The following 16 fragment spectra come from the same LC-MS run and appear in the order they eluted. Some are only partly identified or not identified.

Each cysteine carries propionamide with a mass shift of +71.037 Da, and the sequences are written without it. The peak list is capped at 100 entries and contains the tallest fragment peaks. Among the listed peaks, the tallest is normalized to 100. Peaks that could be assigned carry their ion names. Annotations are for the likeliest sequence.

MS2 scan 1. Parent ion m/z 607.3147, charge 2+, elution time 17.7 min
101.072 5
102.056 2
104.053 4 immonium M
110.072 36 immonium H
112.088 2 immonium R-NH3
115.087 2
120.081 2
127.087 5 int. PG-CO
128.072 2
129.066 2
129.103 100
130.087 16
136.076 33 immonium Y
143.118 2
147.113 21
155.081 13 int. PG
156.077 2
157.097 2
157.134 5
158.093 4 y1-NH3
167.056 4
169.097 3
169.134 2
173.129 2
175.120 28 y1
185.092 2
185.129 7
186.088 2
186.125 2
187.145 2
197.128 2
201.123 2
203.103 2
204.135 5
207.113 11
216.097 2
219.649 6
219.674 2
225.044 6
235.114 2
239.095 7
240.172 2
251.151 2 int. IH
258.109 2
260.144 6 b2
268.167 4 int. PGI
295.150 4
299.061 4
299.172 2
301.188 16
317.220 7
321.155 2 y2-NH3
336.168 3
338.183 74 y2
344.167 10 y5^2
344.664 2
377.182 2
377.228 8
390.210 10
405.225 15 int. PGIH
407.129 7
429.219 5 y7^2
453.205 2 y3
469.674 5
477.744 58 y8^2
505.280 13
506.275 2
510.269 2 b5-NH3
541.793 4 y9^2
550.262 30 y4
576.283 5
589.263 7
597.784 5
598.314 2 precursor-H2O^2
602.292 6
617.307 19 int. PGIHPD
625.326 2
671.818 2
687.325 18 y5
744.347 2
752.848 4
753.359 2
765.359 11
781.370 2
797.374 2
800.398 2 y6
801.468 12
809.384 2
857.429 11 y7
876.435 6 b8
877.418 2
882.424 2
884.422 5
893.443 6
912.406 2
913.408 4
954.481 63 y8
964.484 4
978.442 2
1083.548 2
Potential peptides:
* MKPGIHPDYR (0.99)
PTMs: none
Chemical formula: C54H84N16O14S

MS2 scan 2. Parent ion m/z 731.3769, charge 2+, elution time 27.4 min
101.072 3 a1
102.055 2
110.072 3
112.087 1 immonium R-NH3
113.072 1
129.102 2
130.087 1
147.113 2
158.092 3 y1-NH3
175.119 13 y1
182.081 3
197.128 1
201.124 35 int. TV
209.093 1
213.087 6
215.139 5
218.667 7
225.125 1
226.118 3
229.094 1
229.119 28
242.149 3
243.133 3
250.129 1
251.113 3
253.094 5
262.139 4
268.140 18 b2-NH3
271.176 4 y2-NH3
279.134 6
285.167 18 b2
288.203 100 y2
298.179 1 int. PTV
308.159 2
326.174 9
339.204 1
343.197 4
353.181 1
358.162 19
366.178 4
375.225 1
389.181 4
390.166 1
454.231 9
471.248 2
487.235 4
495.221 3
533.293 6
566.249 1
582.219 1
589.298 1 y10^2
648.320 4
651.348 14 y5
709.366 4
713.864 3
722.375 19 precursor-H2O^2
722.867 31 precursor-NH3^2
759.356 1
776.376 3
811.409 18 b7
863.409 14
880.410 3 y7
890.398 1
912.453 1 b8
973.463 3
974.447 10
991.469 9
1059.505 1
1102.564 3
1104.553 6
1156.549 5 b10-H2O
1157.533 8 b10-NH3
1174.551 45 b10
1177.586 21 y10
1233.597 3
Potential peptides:
* QRPTVNDTFDLR (0.99)
PTMs: none
Chemical formula: C62H100N20O21
Apparently also in the isolation window: DLEIQSQDGTLDK [z=2] - 147.113: y1, 229.119: b2, 262.139: y2, 358.162: b3, 375.225: y3, 471.248: b4, 533.293: y5, 648.320: y6, 776.376: y7, 863.409: y8, 991.469: y9, 1104.553: y10, 1233.597: y11

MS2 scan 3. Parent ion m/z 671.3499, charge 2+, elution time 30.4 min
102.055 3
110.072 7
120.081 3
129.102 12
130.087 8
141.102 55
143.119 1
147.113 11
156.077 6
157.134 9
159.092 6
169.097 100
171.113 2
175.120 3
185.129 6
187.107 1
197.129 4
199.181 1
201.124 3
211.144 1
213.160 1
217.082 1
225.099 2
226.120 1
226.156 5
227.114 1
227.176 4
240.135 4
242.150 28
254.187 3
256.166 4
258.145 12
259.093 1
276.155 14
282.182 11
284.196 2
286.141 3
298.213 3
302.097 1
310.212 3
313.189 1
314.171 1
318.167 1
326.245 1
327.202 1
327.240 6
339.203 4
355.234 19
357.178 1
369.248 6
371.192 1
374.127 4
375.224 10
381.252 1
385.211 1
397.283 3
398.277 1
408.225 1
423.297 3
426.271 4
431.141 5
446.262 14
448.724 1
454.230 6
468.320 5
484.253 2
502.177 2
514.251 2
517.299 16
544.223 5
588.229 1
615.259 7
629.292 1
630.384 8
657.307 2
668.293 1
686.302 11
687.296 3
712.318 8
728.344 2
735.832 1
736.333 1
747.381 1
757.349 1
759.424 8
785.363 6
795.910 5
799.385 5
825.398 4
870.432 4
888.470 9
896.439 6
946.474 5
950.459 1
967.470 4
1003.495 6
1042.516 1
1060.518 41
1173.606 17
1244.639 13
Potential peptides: unidentified

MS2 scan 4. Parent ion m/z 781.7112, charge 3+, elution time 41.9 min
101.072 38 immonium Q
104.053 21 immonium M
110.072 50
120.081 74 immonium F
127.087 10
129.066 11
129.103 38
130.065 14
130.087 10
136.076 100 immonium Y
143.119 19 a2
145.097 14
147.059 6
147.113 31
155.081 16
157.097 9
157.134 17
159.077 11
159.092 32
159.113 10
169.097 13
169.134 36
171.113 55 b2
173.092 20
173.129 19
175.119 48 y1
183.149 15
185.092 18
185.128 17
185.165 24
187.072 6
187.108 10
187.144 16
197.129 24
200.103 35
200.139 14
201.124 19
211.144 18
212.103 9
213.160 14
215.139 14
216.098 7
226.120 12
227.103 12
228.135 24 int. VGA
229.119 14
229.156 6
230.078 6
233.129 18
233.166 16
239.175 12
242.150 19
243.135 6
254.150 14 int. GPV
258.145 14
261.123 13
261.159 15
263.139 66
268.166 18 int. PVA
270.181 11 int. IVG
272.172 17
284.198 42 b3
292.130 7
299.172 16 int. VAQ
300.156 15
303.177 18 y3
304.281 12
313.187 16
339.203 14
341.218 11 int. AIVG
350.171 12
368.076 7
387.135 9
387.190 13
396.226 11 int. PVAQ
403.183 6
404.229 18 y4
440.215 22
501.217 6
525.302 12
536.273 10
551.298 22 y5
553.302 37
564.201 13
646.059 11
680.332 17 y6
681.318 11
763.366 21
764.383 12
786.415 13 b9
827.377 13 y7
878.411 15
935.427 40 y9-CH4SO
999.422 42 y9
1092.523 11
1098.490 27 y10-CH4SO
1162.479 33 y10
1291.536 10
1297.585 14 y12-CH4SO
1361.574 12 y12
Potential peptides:
* VAIVGAMSGPVAQYGDM(ox)EFTGAR (0.99)
PTMs: oxidation on M17
Chemical formula: C101H159N27O33S2

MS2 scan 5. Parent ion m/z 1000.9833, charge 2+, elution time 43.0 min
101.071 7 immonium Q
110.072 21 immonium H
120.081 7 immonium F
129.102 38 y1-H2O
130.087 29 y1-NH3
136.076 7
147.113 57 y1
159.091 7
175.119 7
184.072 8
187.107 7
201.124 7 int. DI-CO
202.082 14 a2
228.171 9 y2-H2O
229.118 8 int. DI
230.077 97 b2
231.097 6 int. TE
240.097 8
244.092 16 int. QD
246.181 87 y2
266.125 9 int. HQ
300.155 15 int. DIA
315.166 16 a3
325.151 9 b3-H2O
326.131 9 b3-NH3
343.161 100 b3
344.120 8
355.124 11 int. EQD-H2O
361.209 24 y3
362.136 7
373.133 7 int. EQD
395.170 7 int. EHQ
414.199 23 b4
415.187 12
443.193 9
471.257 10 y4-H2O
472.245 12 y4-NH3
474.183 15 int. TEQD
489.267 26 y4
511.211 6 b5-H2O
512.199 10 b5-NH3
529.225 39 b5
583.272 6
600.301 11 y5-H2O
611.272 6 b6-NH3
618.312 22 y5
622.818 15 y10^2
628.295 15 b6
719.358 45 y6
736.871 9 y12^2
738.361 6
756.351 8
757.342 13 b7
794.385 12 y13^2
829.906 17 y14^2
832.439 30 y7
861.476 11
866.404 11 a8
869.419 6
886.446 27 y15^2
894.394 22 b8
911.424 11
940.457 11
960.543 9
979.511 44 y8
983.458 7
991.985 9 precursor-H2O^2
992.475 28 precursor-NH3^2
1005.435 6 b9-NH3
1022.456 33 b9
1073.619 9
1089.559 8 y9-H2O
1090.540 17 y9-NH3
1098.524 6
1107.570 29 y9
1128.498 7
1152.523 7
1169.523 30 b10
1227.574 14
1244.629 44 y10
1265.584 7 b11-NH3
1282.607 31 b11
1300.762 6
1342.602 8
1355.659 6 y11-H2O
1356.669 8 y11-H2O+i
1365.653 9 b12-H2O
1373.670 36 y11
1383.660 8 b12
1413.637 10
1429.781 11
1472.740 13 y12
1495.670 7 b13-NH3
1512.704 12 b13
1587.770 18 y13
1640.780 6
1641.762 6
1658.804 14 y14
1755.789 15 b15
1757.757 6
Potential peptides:
* NDIADVEHQFLTEQDVK (0.99)
PTMs: none
Chemical formula: C86H133N23O32

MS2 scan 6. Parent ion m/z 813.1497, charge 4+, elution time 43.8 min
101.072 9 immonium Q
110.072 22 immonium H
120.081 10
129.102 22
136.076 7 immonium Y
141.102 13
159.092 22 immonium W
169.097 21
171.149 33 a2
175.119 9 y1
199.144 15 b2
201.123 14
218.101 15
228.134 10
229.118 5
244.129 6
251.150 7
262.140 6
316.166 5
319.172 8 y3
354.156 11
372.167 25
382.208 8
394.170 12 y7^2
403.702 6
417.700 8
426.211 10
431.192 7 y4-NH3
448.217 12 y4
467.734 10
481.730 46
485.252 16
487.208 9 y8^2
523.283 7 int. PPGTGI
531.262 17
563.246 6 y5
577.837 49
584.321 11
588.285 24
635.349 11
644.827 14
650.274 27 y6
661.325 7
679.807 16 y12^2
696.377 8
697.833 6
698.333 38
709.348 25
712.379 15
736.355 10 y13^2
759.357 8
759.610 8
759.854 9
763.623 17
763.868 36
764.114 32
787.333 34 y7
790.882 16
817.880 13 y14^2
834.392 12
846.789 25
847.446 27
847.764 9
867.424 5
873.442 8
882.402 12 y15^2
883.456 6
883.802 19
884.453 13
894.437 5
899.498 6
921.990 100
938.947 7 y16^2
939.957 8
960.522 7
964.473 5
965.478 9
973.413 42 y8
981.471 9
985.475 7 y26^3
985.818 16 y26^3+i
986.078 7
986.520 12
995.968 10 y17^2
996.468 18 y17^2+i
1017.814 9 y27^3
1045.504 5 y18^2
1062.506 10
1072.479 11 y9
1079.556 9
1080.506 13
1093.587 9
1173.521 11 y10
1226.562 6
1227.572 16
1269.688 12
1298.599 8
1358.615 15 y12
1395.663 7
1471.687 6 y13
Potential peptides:
* VVPPGTGICHQVNLEYLGQTVWHSDESGR (0.99)
PTMs: only the fixed ones
Chemical formula: C142H217N41O45S
Apparently also in the isolation window: FSHLVQPGLNWKPTFIDDVRPVNVESVR [z=4] - 372.167: b3, 485.252: b4, 584.321: b5, 712.379: b6, 899.498: y8, 1269.688: y11

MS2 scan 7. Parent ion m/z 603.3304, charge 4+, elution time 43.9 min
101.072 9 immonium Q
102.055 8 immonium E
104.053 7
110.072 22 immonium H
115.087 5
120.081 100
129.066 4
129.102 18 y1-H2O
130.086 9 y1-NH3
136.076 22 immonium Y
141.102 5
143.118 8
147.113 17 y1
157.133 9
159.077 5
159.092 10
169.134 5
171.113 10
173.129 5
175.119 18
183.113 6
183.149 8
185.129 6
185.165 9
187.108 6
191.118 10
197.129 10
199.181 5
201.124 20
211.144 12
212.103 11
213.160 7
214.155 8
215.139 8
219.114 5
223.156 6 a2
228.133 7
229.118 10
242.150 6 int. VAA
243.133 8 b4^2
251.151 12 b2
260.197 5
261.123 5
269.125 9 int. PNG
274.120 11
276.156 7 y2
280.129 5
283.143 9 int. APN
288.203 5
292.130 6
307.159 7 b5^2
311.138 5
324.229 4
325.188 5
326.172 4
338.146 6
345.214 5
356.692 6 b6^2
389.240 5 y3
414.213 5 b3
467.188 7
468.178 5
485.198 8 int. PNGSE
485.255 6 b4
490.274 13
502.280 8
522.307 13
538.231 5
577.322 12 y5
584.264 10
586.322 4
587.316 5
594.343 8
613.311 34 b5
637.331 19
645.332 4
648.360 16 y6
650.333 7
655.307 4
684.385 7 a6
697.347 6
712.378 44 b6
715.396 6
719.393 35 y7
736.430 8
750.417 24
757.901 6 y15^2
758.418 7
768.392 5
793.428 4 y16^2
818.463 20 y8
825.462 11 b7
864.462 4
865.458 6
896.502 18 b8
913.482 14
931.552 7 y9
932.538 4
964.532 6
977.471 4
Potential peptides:
* HIYAQVIAPNGSEVLVAASTLEK (0.99)
PTMs: none
Chemical formula: C108H176N28O34

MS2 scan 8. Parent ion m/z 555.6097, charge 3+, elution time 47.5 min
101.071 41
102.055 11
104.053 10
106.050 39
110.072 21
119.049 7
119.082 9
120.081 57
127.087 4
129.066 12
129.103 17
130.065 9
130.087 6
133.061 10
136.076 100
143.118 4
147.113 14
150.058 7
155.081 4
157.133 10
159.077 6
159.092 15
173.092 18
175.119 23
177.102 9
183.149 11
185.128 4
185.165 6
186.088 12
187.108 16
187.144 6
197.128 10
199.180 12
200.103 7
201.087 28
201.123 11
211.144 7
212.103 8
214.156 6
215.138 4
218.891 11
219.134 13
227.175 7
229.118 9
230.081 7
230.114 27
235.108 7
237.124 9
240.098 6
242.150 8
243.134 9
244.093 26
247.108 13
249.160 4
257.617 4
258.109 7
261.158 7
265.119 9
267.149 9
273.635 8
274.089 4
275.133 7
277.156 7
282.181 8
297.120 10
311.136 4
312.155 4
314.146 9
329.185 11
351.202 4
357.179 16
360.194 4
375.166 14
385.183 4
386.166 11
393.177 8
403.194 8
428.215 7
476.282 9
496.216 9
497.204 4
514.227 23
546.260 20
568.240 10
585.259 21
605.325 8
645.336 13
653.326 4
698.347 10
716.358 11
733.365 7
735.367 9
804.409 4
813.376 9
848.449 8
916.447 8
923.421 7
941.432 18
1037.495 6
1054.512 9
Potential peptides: unknown

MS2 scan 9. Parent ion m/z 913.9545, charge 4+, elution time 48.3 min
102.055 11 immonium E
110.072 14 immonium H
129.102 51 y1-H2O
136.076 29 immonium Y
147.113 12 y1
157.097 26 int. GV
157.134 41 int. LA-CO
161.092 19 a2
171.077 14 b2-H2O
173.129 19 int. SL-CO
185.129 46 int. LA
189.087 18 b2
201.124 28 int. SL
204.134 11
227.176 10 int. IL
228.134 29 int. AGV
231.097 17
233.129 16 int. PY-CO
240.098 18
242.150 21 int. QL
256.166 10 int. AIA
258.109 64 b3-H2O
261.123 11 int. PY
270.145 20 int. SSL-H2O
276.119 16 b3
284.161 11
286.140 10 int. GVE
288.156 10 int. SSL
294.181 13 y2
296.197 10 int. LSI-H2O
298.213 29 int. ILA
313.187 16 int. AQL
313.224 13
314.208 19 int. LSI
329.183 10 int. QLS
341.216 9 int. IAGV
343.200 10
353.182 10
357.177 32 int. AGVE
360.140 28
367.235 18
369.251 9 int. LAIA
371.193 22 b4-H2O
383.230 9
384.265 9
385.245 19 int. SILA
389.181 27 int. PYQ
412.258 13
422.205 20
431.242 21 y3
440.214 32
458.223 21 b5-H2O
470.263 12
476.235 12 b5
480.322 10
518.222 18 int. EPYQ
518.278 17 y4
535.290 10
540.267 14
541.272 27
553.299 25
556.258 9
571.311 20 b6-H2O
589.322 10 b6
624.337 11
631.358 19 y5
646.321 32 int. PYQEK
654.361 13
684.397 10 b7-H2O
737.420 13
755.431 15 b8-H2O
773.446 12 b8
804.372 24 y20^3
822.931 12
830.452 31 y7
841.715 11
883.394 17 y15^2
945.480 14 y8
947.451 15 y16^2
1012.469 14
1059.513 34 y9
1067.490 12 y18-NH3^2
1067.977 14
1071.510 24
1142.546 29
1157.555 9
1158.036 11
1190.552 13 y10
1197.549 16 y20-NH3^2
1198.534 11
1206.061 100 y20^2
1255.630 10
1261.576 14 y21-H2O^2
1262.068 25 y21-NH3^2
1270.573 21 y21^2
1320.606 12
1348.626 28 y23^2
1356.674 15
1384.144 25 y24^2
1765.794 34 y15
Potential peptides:
* TSSLSILAIAGVEPYQEKPGEEYMNDAQLSHFK (0.99)
PTMs: none
Chemical formula: C162H250N40O54S

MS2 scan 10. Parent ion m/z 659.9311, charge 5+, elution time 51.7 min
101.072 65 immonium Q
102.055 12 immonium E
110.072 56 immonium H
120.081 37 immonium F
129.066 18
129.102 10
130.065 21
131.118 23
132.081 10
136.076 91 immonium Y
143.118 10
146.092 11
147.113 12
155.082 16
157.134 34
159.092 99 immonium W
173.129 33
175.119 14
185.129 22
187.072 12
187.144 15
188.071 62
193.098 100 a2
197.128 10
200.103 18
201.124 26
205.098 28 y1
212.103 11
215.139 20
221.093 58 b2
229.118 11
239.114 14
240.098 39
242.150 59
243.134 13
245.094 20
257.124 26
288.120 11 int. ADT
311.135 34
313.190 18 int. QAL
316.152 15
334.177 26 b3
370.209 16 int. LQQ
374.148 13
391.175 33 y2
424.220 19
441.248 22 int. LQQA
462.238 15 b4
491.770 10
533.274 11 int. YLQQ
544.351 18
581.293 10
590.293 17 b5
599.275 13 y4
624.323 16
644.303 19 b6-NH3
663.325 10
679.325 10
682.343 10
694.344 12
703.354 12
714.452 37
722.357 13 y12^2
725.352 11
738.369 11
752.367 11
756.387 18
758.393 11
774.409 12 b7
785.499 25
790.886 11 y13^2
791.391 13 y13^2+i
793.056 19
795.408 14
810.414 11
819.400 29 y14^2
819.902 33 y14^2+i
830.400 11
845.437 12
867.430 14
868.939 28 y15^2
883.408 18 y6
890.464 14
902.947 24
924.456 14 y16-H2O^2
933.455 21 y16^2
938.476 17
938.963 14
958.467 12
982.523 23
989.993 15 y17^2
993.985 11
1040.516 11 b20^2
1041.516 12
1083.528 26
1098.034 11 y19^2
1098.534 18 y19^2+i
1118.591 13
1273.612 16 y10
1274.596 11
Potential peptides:
* GYLQQALQQADTLEVGHGIGPVHHFHAWW (0.99)
PTMs: none
Chemical formula: C153H215N43O40

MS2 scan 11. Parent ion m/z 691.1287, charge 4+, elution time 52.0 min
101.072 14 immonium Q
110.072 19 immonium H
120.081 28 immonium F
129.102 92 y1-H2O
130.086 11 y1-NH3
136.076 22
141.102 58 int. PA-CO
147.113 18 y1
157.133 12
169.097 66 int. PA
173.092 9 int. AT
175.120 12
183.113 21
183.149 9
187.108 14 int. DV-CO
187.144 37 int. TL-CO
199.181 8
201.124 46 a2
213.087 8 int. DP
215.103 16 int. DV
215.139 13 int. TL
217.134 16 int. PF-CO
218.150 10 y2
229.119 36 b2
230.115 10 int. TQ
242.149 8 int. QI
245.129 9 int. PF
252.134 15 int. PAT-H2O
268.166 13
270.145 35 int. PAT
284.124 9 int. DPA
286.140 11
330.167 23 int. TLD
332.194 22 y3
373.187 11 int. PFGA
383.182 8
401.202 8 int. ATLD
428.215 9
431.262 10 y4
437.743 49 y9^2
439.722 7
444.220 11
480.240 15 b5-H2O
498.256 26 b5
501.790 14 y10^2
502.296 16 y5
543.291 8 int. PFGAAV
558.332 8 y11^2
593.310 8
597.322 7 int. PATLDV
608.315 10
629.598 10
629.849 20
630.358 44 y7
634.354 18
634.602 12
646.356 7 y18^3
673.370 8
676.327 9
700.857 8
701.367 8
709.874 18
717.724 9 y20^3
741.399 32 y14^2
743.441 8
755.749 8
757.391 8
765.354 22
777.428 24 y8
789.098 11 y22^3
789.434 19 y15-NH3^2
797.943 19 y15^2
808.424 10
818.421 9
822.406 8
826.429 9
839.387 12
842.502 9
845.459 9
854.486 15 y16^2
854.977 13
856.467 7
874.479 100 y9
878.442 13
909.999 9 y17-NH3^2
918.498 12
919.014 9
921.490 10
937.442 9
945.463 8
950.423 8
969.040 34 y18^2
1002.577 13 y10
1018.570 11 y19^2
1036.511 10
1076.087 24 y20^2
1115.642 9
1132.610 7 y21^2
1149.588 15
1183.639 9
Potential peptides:
* LDPATLDVTQIIHNDIKPFGAAVNAK (0.99)
PTMs: none
Chemical formula: C124H201N33O38

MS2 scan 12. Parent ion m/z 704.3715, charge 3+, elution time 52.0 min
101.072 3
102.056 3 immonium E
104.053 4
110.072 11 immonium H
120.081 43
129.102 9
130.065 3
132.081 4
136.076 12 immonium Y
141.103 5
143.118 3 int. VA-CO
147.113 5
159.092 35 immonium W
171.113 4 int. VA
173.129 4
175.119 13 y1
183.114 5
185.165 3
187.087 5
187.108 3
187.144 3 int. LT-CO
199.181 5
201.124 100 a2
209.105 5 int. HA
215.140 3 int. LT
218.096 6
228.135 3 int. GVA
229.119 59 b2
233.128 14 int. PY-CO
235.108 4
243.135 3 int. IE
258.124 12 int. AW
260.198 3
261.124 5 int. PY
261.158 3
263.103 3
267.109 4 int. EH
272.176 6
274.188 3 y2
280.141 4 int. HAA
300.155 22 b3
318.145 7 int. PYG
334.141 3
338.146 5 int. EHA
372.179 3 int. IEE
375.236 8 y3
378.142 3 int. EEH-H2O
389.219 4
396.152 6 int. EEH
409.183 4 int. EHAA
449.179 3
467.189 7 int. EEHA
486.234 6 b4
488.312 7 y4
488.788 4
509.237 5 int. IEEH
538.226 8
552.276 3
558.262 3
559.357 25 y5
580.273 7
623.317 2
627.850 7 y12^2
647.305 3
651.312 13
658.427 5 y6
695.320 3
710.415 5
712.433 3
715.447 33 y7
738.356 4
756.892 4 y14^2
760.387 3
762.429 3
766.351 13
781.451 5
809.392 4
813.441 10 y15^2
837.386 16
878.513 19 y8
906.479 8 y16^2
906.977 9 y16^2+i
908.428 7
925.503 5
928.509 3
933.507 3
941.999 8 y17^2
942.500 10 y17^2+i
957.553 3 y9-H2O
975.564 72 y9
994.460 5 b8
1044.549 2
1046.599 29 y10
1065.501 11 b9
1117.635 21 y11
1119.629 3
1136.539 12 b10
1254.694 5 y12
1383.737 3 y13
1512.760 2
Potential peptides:
* DLAWIEEHAAPYGVALTVR (0.99)
PTMs: none
Chemical formula: C97H147N25O28

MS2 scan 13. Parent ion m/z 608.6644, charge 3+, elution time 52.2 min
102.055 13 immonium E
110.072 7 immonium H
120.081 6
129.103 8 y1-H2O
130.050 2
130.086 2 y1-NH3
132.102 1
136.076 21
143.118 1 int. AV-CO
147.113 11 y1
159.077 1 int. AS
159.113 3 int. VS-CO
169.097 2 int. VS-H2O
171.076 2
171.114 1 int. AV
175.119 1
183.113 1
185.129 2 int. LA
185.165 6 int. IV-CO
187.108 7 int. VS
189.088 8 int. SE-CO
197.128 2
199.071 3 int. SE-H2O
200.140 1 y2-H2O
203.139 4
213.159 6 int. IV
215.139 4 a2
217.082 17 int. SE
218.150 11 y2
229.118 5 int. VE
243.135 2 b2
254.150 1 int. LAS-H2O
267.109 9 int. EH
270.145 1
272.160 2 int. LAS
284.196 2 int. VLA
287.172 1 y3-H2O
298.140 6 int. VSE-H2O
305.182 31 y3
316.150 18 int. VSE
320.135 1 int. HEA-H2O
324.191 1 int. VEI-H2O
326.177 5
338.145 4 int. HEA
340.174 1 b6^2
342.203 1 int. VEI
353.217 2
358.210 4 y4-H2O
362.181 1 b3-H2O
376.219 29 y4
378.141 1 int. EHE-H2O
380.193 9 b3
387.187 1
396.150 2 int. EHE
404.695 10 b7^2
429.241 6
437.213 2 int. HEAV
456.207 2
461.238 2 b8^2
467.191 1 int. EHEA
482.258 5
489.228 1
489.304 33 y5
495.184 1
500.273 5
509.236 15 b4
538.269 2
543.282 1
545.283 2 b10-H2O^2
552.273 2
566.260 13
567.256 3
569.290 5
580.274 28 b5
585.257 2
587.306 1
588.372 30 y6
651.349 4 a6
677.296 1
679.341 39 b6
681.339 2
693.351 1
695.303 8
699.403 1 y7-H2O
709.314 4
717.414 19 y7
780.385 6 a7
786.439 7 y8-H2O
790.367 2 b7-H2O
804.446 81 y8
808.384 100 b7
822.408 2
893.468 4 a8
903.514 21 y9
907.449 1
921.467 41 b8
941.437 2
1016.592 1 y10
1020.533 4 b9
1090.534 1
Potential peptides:
* IEHEAVEIVSEVLASAK (0.99)
PTMs: none
Chemical formula: C80H134N20O28

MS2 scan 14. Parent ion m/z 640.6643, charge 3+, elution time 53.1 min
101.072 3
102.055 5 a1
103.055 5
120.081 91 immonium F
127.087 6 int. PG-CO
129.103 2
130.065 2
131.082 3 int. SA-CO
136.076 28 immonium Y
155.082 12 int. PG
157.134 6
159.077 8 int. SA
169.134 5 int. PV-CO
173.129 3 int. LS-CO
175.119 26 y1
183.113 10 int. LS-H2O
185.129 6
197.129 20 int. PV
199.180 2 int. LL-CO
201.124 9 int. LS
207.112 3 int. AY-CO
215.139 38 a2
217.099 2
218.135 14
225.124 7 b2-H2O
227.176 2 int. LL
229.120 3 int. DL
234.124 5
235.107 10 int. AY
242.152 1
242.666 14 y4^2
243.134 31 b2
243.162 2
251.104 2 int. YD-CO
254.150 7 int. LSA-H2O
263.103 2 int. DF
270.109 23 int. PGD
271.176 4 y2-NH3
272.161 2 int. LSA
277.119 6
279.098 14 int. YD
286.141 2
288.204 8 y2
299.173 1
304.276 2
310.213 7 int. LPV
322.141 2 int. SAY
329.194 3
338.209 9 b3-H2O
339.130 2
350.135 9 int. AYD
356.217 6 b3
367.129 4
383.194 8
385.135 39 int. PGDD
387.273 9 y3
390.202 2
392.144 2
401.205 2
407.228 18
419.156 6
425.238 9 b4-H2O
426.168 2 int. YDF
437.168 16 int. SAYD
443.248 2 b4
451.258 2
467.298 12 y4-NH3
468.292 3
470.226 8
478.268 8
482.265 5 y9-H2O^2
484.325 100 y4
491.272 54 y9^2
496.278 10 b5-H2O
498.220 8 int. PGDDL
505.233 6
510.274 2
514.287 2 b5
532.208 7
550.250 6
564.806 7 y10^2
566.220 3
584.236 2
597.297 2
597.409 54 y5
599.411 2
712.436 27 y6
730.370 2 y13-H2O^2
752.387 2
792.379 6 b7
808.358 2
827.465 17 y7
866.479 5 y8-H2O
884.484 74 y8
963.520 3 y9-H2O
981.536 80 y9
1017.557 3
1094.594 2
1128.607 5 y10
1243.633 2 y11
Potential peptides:
* ELLSAYDFPGDDLPVIR (0.99)
PTMs: none
Chemical formula: C88H134N20O28

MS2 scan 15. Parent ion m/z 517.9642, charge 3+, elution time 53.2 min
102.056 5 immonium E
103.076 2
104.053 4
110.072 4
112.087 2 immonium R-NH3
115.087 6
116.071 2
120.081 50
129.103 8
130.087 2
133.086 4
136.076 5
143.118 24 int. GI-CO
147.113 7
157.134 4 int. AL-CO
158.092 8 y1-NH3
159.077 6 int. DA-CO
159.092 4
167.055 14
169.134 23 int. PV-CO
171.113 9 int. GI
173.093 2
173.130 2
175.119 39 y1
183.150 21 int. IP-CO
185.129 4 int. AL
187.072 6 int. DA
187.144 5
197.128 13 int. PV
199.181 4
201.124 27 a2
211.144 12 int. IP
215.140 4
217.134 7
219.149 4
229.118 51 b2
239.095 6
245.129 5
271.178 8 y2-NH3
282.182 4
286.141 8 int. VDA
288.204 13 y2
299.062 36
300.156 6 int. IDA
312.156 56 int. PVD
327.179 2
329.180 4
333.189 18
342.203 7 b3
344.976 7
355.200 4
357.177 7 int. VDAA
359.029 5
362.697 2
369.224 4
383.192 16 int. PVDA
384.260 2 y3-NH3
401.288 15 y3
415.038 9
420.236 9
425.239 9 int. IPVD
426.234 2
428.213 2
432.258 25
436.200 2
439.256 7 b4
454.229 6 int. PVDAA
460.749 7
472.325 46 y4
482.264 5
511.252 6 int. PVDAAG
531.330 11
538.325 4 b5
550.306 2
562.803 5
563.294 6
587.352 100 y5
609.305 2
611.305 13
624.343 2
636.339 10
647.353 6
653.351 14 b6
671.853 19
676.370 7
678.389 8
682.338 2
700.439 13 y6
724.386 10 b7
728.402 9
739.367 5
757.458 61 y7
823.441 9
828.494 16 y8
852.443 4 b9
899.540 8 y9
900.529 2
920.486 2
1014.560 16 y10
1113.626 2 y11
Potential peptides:
* VEIPVDAAGIDALLR (0.99)
PTMs: none
Chemical formula: C69H118N18O22

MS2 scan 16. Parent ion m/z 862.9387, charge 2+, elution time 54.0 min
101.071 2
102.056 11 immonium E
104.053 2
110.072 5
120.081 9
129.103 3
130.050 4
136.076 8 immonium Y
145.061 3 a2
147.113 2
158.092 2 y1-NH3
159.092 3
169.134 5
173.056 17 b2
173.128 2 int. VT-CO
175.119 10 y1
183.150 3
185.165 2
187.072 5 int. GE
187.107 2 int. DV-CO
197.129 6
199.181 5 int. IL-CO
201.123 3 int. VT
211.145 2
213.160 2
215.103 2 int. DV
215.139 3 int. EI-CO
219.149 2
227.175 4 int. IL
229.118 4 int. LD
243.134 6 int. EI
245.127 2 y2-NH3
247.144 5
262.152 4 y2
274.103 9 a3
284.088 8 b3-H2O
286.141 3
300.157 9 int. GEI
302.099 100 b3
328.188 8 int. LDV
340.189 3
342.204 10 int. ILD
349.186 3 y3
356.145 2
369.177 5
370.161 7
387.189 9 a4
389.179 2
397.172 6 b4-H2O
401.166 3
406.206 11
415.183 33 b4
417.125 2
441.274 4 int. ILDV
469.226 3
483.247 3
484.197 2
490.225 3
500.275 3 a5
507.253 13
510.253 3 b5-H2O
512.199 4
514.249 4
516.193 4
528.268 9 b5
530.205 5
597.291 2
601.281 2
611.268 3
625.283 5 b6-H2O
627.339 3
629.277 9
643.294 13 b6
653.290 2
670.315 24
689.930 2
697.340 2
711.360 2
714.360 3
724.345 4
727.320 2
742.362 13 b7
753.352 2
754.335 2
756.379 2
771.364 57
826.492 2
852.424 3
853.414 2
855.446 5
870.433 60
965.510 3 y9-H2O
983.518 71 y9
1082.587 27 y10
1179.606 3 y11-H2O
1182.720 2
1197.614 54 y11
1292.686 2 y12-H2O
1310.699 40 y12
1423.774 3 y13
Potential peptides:
* DGEILDVVVTYTASSR (0.99)
PTMs: none
Chemical formula: C74H121N19O28
Protein: Legume lectin domain-containing protein (PIB30_007282, A0ABU6W6B9)
Protein positions: 191-206

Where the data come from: The sample was digested using trypsin. Acquisition instrument: Q Exactive.